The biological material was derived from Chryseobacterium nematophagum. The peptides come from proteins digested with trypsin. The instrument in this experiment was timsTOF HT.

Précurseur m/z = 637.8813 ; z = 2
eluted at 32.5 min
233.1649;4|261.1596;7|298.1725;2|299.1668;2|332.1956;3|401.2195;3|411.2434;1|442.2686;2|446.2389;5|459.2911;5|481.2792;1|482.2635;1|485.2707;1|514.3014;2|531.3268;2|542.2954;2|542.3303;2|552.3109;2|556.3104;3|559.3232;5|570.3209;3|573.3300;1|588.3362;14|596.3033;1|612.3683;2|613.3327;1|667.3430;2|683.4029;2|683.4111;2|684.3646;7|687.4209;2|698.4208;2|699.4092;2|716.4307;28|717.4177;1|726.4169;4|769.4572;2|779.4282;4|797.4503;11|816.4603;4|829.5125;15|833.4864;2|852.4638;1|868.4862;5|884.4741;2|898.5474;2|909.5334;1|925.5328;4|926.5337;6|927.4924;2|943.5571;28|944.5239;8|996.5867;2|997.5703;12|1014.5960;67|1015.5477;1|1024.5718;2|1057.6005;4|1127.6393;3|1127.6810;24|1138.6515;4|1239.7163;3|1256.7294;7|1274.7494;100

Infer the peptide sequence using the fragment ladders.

The precursor is at m/z 637.8813, its charge is 2+, and its neutral mass is 1273.748 Da.

y ladder from the C-terminus, baseline water + proton = 19.018:
y ion 459.2911: +440.2733 = a gap that this step does not resolve
y ion 588.3362: +129.0451 = E
y ion 716.4307: +128.0945 = K
y ion 829.5125: +113.0818 = L/I
y ion 943.5571: +114.0446 = N
y ion 1014.5960: +71.0389 = A
y ion 1127.6810: +113.0850 = L/I
Delta (MH+ - last y): 147.07 = F

The b ladder begins at 1.007 (a proton) and is read from the N-terminus:
b2 261.1596: +260.1523 = a gap (could be F + L/I, in either order)
b3 332.1956: +71.0360 = A
b4 446.2389: +114.0433 = N
b5 559.3232: +113.0843 = L/I
b6 687.4209: +128.0977 = K
b7 816.4603: +129.0394 = E
b8 944.5239: +128.0636 = Q
b9 1057.6005: +113.0766 = L/I
From the end of the b ladder to the whole peptide (MH+, less water): 199.14 = a gap (could be A + K, in either order)

These steps get as far as FLANLKEQL(199.14 Da), leaving the gaps open. Leu and Ile weigh the same, so both are written L.

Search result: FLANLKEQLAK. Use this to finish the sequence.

The gap of 199.14 is AK, calculated 199.132.
Peptide mass: 1273.739 Da (calculated).

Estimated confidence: 0.99
Annotated peaks:
233.1649: a2
261.1596: b2
332.1956: b3
442.2686: y4-NH3
446.2389: b4
459.2911: y4
485.2707: internal NLKE
531.3268: a5
542.2954: b5-NH3
556.3104: b10-NH3++
559.3232: b5
570.3209: y5-H2O
588.3362: y5
687.4209: b6
698.4208: y6-H2O
699.4092: y6-NH3
716.4307: y6
816.4603: b7
829.5125: y7
925.5328: y8-H2O
926.5337: y8-NH3
927.4924: b8-NH3
943.5571: y8
944.5239: b8
996.5867: y9-H2O
997.5703: y9-NH3
1014.5960: y9
1057.6005: b9
1127.6810: y10
1274.7494: prec